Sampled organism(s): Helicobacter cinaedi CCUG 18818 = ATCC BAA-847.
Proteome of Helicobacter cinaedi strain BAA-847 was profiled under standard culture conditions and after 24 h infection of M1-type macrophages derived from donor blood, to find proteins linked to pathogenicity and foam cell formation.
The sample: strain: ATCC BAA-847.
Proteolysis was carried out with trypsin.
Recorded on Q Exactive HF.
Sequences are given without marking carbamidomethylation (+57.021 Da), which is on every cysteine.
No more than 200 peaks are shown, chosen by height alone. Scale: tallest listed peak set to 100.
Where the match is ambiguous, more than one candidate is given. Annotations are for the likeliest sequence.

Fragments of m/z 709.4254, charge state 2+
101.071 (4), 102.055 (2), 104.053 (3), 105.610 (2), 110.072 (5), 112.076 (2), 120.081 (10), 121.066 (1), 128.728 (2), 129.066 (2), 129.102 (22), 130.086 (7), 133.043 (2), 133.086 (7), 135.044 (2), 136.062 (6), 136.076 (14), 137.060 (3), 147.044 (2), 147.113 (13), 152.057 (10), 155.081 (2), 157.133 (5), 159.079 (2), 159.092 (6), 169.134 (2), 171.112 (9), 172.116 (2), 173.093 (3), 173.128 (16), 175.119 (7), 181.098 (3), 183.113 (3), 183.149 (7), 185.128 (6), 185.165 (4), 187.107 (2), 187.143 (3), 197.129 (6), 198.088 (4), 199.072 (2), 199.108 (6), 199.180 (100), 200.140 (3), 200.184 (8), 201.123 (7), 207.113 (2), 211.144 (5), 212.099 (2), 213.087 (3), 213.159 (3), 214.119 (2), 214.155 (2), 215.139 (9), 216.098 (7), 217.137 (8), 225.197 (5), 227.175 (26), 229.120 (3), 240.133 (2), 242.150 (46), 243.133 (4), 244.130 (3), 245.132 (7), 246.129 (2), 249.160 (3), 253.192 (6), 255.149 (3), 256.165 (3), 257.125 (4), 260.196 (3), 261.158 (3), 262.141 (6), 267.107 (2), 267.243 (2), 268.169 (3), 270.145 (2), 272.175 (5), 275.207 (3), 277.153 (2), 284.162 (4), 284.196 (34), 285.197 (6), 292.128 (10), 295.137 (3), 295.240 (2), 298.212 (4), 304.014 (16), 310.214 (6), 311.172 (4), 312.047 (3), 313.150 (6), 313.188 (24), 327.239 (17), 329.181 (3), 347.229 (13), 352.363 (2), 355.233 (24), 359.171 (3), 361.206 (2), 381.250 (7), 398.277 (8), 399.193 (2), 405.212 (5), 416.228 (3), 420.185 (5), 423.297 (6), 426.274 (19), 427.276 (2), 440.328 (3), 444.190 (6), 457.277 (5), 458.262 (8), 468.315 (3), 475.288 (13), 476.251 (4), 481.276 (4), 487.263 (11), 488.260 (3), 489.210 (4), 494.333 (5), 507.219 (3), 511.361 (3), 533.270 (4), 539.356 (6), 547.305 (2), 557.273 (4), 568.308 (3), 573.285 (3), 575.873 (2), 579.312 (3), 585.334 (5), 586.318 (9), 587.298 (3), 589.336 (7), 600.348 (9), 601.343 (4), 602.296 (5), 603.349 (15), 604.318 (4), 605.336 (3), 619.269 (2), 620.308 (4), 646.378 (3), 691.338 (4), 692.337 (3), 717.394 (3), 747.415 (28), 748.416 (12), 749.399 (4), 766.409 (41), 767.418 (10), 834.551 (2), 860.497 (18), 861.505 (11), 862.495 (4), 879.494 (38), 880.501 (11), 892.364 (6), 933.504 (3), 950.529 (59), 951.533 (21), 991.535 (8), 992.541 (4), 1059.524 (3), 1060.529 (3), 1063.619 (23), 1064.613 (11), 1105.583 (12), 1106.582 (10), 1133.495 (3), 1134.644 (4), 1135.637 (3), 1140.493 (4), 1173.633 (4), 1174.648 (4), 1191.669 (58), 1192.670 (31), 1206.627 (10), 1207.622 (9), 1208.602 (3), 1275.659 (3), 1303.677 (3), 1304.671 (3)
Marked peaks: y1 at 147.11 | y2 at 260.20 | y3 at 347.23 | y4 at 475.29 | y5 at 603.35 | y6 at 766.41 | y7 at 879.49 | y8 at 950.53 | y9 at 1063.62 | y10 at 1134.64 | y11 at 1191.67 | b2 at 227.18 | b3 at 284.20 | b4 at 355.23 | b5 at 468.32 | b6 at 539.36 | y1-H2O at 129.10 | y1-NH3 at 130.09 | y4-H2O at 457.28 | y4-NH3 at 458.26 | y5-H2O at 585.33 | y5-NH3 at 586.32 | y8-NH3 at 933.50 | y11-NH3 at 1174.65 | a2 at 199.18 | a4 at 327.24 | a6 at 511.36 | int. GA at 129.07 | int. AL-CO at 157.13 | int. IG at 171.11 | int. SI-CO at 173.13 | int. SI-H2O at 183.11 | int. AL at 185.13 | int. QS-H2O at 198.09 | int. SI at 201.12 | int. QS at 216.10 | int. IGA at 242.15 | int. LY-CO at 249.16 | int. ALA at 256.17 | int. QQ at 257.13 | int. LY at 277.15 | int. YQ at 292.13 | int. LAL at 298.21 | int. QSI-H2O at 311.17 | int. GALA at 313.19 | int. QSI at 329.18 | int. LYQ at 405.21 | int. YQQ at 420.19 | int. ALYQ at 476.25 | int. YQQS at 507.22 | int. LYQQ at 533.27 | imm. Q at 101.07 | imm. Y at 136.08 | int. IG+i at 172.12 | a2+i at 200.18 | b3+i at 285.20 | y6+i at 767.42 | y7+i at 880.50 | y8+i at 951.53 | y9+i at 1064.61 | y10+i at 1135.64 | y11+i at 1192.67
Best hit: LIGALALYQQSIK (0.99)
Mods: none
Calculated mass: 1416.8341 Da
Precursor mass error: +1.5 ppm
Bonds covered: 11 of 12
Species: Helicobacter cinaedi